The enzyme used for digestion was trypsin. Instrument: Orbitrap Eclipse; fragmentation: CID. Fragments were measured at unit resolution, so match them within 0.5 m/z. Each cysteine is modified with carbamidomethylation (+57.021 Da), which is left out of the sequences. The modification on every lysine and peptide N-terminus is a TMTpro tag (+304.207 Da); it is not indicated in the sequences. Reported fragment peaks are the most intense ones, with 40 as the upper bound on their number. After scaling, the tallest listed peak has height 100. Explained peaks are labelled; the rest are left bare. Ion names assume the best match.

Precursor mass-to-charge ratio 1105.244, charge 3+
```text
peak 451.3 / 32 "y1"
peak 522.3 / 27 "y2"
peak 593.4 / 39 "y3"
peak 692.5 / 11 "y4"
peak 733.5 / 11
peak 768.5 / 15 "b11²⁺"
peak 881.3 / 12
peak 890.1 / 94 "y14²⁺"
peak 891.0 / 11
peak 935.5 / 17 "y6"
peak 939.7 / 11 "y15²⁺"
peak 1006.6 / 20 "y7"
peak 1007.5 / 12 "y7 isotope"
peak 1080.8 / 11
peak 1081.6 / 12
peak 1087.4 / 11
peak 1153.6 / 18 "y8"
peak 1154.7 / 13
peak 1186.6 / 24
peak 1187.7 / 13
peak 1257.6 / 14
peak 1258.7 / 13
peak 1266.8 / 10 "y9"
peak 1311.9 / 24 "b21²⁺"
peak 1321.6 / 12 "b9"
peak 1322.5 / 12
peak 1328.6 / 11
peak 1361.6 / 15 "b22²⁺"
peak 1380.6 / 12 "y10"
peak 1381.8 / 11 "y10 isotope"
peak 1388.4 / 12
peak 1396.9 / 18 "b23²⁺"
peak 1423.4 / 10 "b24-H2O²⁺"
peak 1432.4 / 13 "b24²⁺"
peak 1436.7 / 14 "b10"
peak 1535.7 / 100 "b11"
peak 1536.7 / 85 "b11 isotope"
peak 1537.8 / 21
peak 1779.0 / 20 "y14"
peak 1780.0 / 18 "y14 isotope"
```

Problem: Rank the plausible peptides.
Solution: VVDESMNLEDVPDSVNLFANEVAAK
Confidence in the match: 99%
Other candidates: -

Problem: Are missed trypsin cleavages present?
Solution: No site was missed.